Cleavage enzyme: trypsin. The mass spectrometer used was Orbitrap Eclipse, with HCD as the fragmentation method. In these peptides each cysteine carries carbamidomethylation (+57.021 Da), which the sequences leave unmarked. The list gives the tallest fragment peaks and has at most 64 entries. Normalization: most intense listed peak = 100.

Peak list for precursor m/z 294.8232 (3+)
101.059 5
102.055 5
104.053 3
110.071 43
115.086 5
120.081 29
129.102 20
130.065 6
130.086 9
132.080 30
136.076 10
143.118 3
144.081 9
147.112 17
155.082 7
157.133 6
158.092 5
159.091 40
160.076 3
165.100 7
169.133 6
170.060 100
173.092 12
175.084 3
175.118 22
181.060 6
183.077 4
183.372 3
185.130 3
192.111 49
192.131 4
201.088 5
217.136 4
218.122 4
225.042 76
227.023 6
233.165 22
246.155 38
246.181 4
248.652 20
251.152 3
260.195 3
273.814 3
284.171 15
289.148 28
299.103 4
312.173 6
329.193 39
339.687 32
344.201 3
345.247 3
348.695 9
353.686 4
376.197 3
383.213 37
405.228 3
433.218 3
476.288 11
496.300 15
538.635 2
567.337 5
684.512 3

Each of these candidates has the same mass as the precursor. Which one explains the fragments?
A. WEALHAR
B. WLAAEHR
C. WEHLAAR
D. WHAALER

WEALHAR, choice A. Matched b and y ions stand at 9 for A, 3 for B, 5 for C and 2 for D.

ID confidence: near certain, 99%
Assigned peaks: imm E 102.055; imm H 110.071; y_1-NH3 158.092; imm W 159.091; int EA-CO 173.092; y_1 175.118; int EA-H2O 183.077; y_3++ 192.111; int EA 201.088; y_2 246.155; y_4++ 248.652; int LH 251.152; y_5++ 284.171; parent-NH3+++ 289.148; y_6-H2O++ 339.687; y_6++ 348.695; y_3 383.213; y_4 496.300; y_5 567.337